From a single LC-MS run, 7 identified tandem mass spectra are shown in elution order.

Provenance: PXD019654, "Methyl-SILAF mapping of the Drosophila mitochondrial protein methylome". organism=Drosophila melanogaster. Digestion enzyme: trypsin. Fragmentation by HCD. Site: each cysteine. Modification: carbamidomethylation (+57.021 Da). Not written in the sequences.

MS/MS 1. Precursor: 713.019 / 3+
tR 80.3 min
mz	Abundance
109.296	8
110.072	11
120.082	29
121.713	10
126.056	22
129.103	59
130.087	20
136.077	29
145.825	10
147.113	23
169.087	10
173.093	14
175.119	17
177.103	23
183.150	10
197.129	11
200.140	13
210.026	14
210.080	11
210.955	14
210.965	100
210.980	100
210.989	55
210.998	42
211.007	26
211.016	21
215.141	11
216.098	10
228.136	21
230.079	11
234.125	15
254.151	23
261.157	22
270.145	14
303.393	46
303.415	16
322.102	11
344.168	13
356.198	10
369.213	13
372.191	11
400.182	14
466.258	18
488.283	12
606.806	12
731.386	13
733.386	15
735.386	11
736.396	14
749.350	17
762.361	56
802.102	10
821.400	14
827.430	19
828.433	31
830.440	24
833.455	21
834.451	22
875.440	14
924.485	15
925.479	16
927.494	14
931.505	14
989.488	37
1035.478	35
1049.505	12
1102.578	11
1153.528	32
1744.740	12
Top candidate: KFEGSAEASQININCVQNK
Match probability: 0.90
Could also be: none
Theoretical neutral mass: 2136.0270 Da
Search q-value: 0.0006
Residues the ladder does not order: K1-E7, A8-Q10, N14-C15, V16-Q17
Matched peaks:
- imm. F, 120.082
- y1-18, 129.103
- y1-17, 130.087
- y1, 147.113
- y2, 261.157
- y3-17, 372.191
- y4, 488.283
- b7, 749.350
- y6, 762.361
- y7, 875.440
- y8, 989.488
- b10, 1035.478
- y9, 1102.578

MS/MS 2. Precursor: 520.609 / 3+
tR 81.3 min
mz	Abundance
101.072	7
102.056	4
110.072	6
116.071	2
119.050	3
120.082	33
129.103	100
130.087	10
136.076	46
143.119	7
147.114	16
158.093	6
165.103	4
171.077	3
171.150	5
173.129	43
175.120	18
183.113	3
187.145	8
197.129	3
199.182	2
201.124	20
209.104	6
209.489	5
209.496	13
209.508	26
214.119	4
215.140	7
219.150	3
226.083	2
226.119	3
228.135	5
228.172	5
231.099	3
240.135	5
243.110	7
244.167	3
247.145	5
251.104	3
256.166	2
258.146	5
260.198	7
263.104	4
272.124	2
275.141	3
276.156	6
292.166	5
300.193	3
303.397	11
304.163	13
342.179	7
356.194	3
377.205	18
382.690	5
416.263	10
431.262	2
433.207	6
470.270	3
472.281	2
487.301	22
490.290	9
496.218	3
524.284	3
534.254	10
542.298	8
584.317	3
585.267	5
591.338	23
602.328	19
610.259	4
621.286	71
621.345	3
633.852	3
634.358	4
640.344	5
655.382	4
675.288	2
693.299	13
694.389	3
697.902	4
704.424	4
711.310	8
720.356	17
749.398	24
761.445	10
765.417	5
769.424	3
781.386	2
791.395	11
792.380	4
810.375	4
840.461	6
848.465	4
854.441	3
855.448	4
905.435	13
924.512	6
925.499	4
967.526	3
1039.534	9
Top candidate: TVVNQLNAVSTEER
Match probability: 0.99
Could also be: none
Theoretical neutral mass: 1558.7951 Da
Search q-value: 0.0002
Residues the ladder does not order: T1-V2, N4-Q5
Matched peaks:
- imm. Q, 101.072
- imm. E, 102.056
- y1-17, 158.093
- a2, 173.129
- y1, 175.120
- b2-18, 183.113
- b2, 201.124
- internal AVS-18, 240.135
- internal AVS, 258.146
- b3, 300.193
- y2, 304.163
- internal VNQ, 342.179
- internal NQL, 356.194
- y3, 433.207
- b5-18, 524.284
- y4, 534.254
- b5, 542.298
- y5, 621.286
- b6, 655.382
- y6, 720.356
- b7, 769.424
- y7, 791.395
- b8, 840.461
- y8, 905.435
Probably mixed in: HATGEGGTVFDAGLAR (3+), giving b2 209.104, y4 416.263, y5 487.301, b5 496.218, y6 602.328, b7 610.259, b8 711.310, y7 749.398, b9 810.375, y8 848.465

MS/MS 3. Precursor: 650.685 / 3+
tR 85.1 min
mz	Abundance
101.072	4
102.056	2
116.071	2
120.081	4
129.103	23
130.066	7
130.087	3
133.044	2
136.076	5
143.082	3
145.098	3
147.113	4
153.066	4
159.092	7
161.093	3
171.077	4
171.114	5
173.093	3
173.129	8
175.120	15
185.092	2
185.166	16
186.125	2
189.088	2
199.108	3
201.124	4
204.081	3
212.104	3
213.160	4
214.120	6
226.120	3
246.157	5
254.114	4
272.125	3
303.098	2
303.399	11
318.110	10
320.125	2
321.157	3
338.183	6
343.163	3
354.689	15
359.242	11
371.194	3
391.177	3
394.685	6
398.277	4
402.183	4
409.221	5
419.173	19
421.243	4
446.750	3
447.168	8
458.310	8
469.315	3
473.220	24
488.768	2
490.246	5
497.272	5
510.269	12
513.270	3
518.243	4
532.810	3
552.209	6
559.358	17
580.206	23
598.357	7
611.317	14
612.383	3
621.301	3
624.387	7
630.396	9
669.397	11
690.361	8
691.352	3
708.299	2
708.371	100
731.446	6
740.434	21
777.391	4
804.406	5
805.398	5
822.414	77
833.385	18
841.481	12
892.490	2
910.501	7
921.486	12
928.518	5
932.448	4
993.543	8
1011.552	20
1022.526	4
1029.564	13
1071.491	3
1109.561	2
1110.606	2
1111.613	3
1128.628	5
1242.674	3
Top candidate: KVGLAEAATSTVNPTTAYR
Match probability: 0.99
Could also be: none
Theoretical neutral mass: 1949.0218 Da
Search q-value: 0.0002
Residues the ladder does not order: K1-L4
Matched peaks:
- imm. E, 102.056
- imm. Y, 136.076
- internal AA, 143.082
- internal AT-28, 145.098
- internal TS-28, 161.093
- internal TS-18, 171.077
- internal GL, 171.114
- internal AT, 173.093
- internal TV-28, 173.129
- y1, 175.120
- internal VN-28, 186.125
- internal TS, 189.088
- internal PT, 199.108
- internal TV, 201.124
- internal NP, 212.104
- internal VN, 214.120
- internal AEA-18, 254.114
- internal AEA, 272.125
- y2-17, 321.157
- y2, 338.183
- internal AEAA, 343.163
- y6(2+), 354.689
- internal GLAE, 371.194
- b4, 398.277
- y3, 409.221
- b9(2+), 421.243
- b5, 469.315
- y4, 510.269
- b6, 598.357
- y5, 611.317
- b7, 669.397
- y6-18, 690.361
- y6, 708.371
- b8, 740.434
- y7-18, 804.406
- y7, 822.414
- b9, 841.481
- b10-18, 910.501
- y8, 921.486
- b10, 928.518
- b11-18, 1011.552
- y9, 1022.526
- b11, 1029.564
- y10, 1109.561
- b12-17, 1111.613
- b12, 1128.628
- b13, 1242.674

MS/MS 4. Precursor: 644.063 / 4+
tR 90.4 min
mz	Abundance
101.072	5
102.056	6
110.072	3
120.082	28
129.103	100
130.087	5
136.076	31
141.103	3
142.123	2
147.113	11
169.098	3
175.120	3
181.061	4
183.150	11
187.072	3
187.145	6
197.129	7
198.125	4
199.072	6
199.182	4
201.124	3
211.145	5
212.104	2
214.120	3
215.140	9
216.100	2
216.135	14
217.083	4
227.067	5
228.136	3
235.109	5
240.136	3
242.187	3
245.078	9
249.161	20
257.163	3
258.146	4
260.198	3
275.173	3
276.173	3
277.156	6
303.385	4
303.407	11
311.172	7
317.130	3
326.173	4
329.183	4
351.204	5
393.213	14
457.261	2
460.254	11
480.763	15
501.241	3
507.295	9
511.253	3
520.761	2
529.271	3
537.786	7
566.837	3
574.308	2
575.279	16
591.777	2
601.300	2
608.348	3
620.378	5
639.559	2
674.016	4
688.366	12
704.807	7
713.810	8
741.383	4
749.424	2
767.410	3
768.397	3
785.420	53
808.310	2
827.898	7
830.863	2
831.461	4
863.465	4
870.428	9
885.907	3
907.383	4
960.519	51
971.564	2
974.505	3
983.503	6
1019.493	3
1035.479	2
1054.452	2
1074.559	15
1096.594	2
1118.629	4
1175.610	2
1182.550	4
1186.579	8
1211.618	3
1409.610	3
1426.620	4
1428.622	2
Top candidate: EDFKVREDEYDFSKPLDGQQK
Match probability: 0.98
Could also be: none
Theoretical neutral mass: 2572.2082 Da
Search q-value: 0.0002
Residues the ladder does not order: E1-D2, F3-D8, E9-D11, F12-S13, G18-Q19
Matched peaks:
- imm. Q, 101.072
- a1, 102.056
- imm. F, 120.082
- y1-18, 129.103
- y1-17, 130.087
- imm. Y, 136.076
- y1, 147.113
- a2, 217.083
- b2-18, 227.067
- b2, 245.078
- y2-18, 257.163
- y2-17, 258.146
- y2, 275.173
- internal PLD, 326.173
- y7(2+), 393.213
- y8(2+), 457.261
- y4, 460.254
- b8-18(2+), 501.241
- internal PLDGQ, 511.253
- y10(2+), 574.308
- y5, 575.279
- b5-18, 601.300
- p-18(4+), 639.559
- y6, 688.366
- b11-18(2+), 704.807
- b11(2+), 713.810
- y7-18, 767.410
- y7-17, 768.397
- y7, 785.420
- b13(2+), 830.863
- b14-18(2+), 885.907
- b8, 1019.493
- b11, 1426.620
Probably mixed in: LTNPNEIGVGFK (2+), giving b2 215.140, b3 329.183, y3 351.204, y5 507.295, y6 620.378, y7 749.424, y8 863.465, y9 960.519, y10 1074.559, y11 1175.610

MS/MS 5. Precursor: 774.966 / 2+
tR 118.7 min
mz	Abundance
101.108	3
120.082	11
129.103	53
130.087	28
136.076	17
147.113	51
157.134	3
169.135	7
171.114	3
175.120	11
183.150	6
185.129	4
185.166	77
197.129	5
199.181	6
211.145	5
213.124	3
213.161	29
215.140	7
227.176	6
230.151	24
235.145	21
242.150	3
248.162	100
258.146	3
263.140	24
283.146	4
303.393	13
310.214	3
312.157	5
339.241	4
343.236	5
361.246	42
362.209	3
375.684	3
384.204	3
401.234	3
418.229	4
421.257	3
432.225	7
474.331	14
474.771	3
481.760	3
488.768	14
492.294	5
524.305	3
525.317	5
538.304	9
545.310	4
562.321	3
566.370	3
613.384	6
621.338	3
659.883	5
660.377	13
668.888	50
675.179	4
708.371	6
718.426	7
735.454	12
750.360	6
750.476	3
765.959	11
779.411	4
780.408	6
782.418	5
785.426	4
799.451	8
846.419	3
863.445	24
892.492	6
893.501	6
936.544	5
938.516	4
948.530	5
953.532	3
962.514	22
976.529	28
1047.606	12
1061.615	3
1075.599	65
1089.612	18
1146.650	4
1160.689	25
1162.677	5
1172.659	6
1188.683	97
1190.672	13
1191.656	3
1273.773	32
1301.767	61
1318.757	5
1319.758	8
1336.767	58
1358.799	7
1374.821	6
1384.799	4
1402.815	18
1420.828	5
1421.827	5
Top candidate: IVPFRGEYLLLTK
Match probability: 0.99
Could also be: none
Theoretical neutral mass: 1547.9076 Da
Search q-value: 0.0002
Residues the ladder does not order: F4-R5, G6-E7
Matched peaks:
- imm. K, 101.108
- imm. F, 120.082
- y1-18, 129.103
- y1-17, 130.087
- imm. Y, 136.076
- y1, 147.113
- internal VP-28, 169.135
- a2, 185.166
- internal VP, 197.129
- internal LL-28, 199.181
- b2, 213.161
- internal LT, 215.140
- internal LL, 227.176
- y2-18, 230.151
- y2, 248.162
- b3, 310.214
- y3-18, 343.236
- y3, 361.246
- internal PFR, 401.234
- y4, 474.331
- b8(2+), 481.760
- b9(2+), 538.304
- b5, 613.384
- y11-18(2+), 659.883
- y11-17(2+), 660.377
- y11(2+), 668.888
- y12(2+), 718.426
- internal PFRGEY, 750.360
- y6, 750.476
- p-18(2+), 765.959
- b7-17, 782.418
- b7, 799.451
- y8, 936.544
- b8, 962.514
- a9, 1047.606
- b9, 1075.599
- a10, 1160.689
- b10, 1188.683
- a11, 1273.773
- b11, 1301.767
- y11-18, 1318.757
- y11, 1336.767
- a12, 1374.821
- b12-18, 1384.799
- b12, 1402.815

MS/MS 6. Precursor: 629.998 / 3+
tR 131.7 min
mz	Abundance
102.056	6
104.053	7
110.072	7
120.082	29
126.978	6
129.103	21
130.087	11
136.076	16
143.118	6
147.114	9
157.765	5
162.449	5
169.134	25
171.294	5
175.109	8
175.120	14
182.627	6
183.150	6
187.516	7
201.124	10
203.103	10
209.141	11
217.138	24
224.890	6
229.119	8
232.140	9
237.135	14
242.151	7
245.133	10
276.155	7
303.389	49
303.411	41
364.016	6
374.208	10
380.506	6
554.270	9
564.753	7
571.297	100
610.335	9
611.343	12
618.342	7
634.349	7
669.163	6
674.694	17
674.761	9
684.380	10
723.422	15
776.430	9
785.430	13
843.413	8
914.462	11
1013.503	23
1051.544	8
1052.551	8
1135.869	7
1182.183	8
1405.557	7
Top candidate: TTSTVEELLETIPNNAR
Match probability: 0.90
Could also be: none
Theoretical neutral mass: 1886.9585 Da
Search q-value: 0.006
Residues the ladder does not order: S3-E10, P13-A16
Matched peaks:
- imm. E, 102.056
- a2, 175.109
- y1, 175.120
- b2, 203.103
- y5-17, 554.270
- y5, 571.297
- y6, 684.380
- y7, 785.430
- b8-18, 843.413

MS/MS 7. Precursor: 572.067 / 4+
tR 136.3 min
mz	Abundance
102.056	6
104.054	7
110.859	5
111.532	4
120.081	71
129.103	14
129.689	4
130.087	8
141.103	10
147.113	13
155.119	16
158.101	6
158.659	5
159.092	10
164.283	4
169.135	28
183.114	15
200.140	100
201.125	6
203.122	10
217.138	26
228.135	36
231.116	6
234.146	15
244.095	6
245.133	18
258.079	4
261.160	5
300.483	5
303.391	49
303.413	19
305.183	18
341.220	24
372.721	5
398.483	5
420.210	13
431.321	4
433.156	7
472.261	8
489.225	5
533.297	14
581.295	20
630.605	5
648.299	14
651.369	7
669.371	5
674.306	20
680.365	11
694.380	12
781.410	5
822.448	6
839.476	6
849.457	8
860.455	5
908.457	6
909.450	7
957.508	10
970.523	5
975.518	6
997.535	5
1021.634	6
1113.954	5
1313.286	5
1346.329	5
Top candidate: NILMVANEVGRLPPTFLDASK
Match probability: 0.99
Could also be: none
Theoretical neutral mass: 2284.2249 Da
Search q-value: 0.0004
Residues the ladder does not order: N1-I2, V5-A6, N7-V9, G10-L12
Matched peaks:
- imm. E, 102.056
- imm. M, 104.054
- imm. F, 120.081
- y1-18, 129.103
- y1-17, 130.087
- y1, 147.113
- a2, 200.140
- internal MV-28, 203.122
- internal LM-28, 217.138
- b2, 228.135
- internal MV, 231.116
- y2, 234.146
- internal NE, 244.095
- internal LM, 245.133
- internal FL, 261.160
- y3, 305.183
- b3, 341.220
- y4, 420.210
- b4, 472.261
- y5, 533.297
- y12(2+), 651.369
- y6, 680.365
- y7, 781.410
- y15(2+), 822.448
- y16-17(2+), 849.457
- y8-18, 860.455
- y9-18, 957.508
- y9, 975.518